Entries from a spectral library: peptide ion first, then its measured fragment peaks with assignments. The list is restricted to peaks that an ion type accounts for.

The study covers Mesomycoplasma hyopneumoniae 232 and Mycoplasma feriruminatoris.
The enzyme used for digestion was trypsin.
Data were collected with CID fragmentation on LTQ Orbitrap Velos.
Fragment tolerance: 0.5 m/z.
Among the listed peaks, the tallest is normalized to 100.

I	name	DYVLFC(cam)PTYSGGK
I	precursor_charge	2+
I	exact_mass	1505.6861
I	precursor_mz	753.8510
#	mass/charge	INTENSITY	annotation
1	251.03	18	a2
2	278.99	17	b2
3	348.18	3	y4
4	378.08	30	b3
5	435.18	3	y8 2+
6	491.20	15	b4
7	492.23	3	b4 isotope
8	508.82	4	y9 2+
9	511.23	3	y5
10	565.46	4	y10 2+
11	610.25	8	a5
12	614.74	12	y11 2+
13	638.29	22	b5
14	639.37	5	b5 isotope
15	709.35	56	y7
16	710.32	9	y7 isotope
17	770.40	3	a6
18	780.38	3	b6-H2O
19	798.34	15	b6
20	799.36	5	b6 isotope
21	851.32	3	y8-H2O
22	852.39	4	y8-NH3
23	869.37	100	y8
24	870.35	20	y8 isotope
25	998.46	2	y9-H2O
26	1016.41	77	y9
27	1017.43	23	y9 isotope
28	1129.54	39	y10
29	1130.50	13	y10 isotope
30	1159.45	5	b9
Conf.: high

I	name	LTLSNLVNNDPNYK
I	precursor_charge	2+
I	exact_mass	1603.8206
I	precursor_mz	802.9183
#	mass/charge	INTENSITY	annotation
1	511.38	9	b5-H2O
2	521.31	69	y4
3	522.30	9	y4 isotope
4	529.33	5	b5
5	624.44	12	b6-H2O
6	636.33	21	y5
7	642.57	6	b6
8	695.79	13	y12 2+
9	723.48	13	b7-H2O
10	741.62	9	b7
11	750.41	19	y6
12	847.51	9	y7-NH3
13	855.67	5	b8
14	864.46	100	y7
15	865.44	27	y7 isotope
16	946.57	9	y8-NH3
17	952.67	5	b9-NH3
18	963.55	80	y8
19	964.53	20	y8 isotope
20	969.65	7	b9
21	1067.65	6	b10-NH3
22	1076.62	17	y9
23	1077.67	6	y9 isotope
24	1084.62	22	b10
25	1085.70	9	b10 isotope
26	1190.66	15	y10
27	1191.65	5	y10 isotope
28	1260.65	5	y11-NH3
29	1277.77	14	y11
30	1458.85	5	b13
Conf.: high

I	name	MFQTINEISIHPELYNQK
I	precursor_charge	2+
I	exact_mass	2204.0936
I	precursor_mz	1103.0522
#	mass/charge	INTENSITY	annotation
1	490.29	6	b4-H2O
2	665.45	14	y5
3	794.52	5	y6
4	846.43	7	b7-H2O
5	849.73	5	y14 2+
6	864.42	5	b7
7	874.56	7	y7-NH3
8	891.50	100	y7
9	892.56	29	y7 isotope
10	900.22	9	y15 2+
11	1010.60	15	y8-H2O
12	1028.56	49	y8
13	1029.58	22	y8 isotope
14	1046.59	10	b9-H2O
15	1141.77	10	y9
16	1142.79	6	y9 isotope
17	1159.72	6	b10-H2O
18	1211.72	6	y10-NH3
19	1228.73	46	y10
20	1229.77	31	y10 isotope
21	1297.77	6	b11-NH3
22	1314.72	40	b11
23	1315.71	27	b11 isotope
24	1341.88	16	y11
25	1342.84	13	y11 isotope
26	1540.84	7	b13
27	1567.88	9	y13-NH3
28	1568.91	6	y13-NH3 isotope
29	1584.89	31	y13
30	1585.89	20	y13 isotope
Conf.: high

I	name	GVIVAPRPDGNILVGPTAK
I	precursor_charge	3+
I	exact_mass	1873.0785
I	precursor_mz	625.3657
#	mass/charge	INTENSITY	annotation
1	270.21	6	b3
2	341.27	3	a4
3	369.31	5	b4
4	412.34	3	a5
5	416.33	3	y4
6	440.27	8	b5
7	473.24	7	y5
8	538.91	2	b11 2+
9	542.58	9	y11 2+
10	572.42	12	y6
11	573.54	16	y17 3+
12	595.47	7	b12 2+
13	685.43	10	y7
14	686.44	3	y7 isotope
15	701.70	11	b14 2+
16	718.10	100	y14 2+
17	730.02	3	b15 2+
18	753.60	70	y15 2+
19	803.16	72	y16 2+
20	859.79	14	y17 2+
Conf.: high

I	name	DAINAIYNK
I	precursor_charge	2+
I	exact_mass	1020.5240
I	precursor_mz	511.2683
#	mass/charge	INTENSITY	annotation
1	187.06	11	b2
2	300.15	14	b3
3	414.22	8	b4
4	418.28	30	y7 2+
5	424.24	41	y3
6	457.34	8	a5
7	468.25	11	b5-NH3
8	485.11	15	b5
9	537.32	34	y4
10	598.31	15	b6
11	608.36	36	y5
12	705.41	15	y6-NH3
13	722.41	100	y6
14	835.49	25	y7
Conf.: high

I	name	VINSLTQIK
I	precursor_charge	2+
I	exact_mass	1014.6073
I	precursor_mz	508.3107
#	mass/charge	INTENSITY	annotation
1	185.13	21	a2
2	213.15	18	b2
3	260.21	5	y2
4	327.23	5	b3
5	388.32	6	y3
6	396.30	4	b4-H2O
7	402.43	6	y7 2+
8	414.32	5	b4
9	458.92	5	y8 2+
10	527.39	5	b5
11	602.46	12	y5
12	603.57	2	y5 isotope
13	610.45	2	b6-H2O
14	628.50	2	b6
15	689.48	22	y6
16	690.52	3	y6 isotope
17	756.52	2	b7
18	785.51	13	y7-H2O
19	803.54	100	y7
20	804.54	23	y7 isotope
21	851.60	2	b8-H2O
22	869.59	4	b8
23	916.59	4	y8
Conf.: high